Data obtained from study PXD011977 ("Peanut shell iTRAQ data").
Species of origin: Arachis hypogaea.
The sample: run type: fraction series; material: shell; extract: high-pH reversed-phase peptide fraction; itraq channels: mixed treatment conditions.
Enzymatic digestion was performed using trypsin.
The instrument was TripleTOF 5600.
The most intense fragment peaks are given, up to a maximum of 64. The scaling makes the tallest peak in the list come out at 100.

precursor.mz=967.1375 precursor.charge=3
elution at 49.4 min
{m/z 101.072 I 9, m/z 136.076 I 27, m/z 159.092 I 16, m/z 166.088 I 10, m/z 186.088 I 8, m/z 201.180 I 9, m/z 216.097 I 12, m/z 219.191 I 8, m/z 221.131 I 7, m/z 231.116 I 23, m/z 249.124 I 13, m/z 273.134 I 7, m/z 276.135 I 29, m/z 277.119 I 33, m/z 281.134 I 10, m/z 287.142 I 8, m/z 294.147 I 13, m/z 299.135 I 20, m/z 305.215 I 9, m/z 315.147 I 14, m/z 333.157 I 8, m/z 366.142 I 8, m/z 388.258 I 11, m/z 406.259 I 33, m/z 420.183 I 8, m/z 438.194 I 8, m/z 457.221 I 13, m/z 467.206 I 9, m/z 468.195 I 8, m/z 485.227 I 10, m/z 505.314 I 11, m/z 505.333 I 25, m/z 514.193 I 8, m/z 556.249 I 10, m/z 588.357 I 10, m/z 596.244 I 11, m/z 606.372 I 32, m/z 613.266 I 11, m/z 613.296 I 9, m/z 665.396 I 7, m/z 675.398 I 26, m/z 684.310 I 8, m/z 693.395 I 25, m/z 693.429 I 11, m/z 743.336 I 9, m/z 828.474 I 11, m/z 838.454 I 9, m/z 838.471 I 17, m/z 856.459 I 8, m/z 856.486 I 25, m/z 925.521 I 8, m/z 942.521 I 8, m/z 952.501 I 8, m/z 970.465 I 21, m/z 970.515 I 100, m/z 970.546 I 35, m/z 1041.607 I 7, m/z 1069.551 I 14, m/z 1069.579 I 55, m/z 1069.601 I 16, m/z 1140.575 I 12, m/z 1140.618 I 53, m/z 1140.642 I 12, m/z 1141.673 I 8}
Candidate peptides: {"[+304.2054]-TVTSYNVAPSNWQFGQTFEGSQF": "99%"}
Mods: an iTRAQ 8-plex tag on the N-terminus; Theoretical neutral mass: 2898.3767 Da; Error: +4.8 ppm; Bonds covered: 11 of 22; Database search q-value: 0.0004; Protein match: Expansin (Ahy_B10g104132, A0A444X4S5); Protein's organism: Arachis hypogaea; Order not fixed by the main ion series: P9-E19, G20-S21
Annotated peaks:
970.515,b6
1069.579,b7
1140.618,b8
277.119,y2-NH3
406.259,b1
606.372,b3
276.135,y2-H2O
136.076,imm(Y)
675.398,b4-H2O
693.395,b4
505.333,b2
299.135,int PSN
159.092,imm(W)
249.124,int TF
294.147,y2
216.097,int SQ
613.266,int PSNWQ
828.474,a5
166.088,y1
588.357,b3-H2O
101.072,imm(Q)
838.454,b5-H2O
856.459,b5
438.194,y4
942.521,a6
952.501,b6-H2O
333.157,int QFG
186.088,int GQ
420.183,y4-H2O